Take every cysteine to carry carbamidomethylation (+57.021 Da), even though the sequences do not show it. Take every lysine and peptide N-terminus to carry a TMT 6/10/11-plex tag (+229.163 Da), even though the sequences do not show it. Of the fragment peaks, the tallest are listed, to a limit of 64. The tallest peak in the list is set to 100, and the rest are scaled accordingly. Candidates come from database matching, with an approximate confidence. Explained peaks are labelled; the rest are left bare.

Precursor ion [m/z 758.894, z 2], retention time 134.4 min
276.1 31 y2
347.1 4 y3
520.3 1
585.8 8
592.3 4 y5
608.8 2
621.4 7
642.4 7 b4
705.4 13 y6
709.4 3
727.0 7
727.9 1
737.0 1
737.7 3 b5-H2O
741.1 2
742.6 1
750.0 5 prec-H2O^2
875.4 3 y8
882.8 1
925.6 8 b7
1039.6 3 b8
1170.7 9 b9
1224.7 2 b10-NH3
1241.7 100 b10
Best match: QQGVLGLNMAPC (secure, 99%)
Mods: only the fixed ones; Molecular formula: C61[13C]4H110N17[15N]O19S2; Monoisotopic mass: 1515.7741 Da; Share of listed intensity explained: 85%; Cleavages seen: 6 of 11; Source protein: Probable E3 ubiquitin-protein ligase HERC1 (HERC1, Q15751); Organism: Homo sapiens; Specificity: one end was not made by the enzyme; Stretches of unproven order: Q1-V4, L5-G6, P11-C12

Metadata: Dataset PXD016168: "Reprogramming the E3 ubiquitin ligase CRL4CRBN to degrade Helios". This sample is of Homo sapiens origin. Recorded for this sample: run type: fraction series; strain: Jurkat; material: cells; health: T-cell acute lymphoblastic leukemia cell line; time: 4 hours; tmt channels: vehicle (DMSO) x3, ALV1 1 µM, ALV2 1 µM; fraction: 7. The proteins underwent trypsin digestion. Setup: Orbitrap Fusion Lumos, CID. The fragment scans are low resolution (about ±0.5 m/z).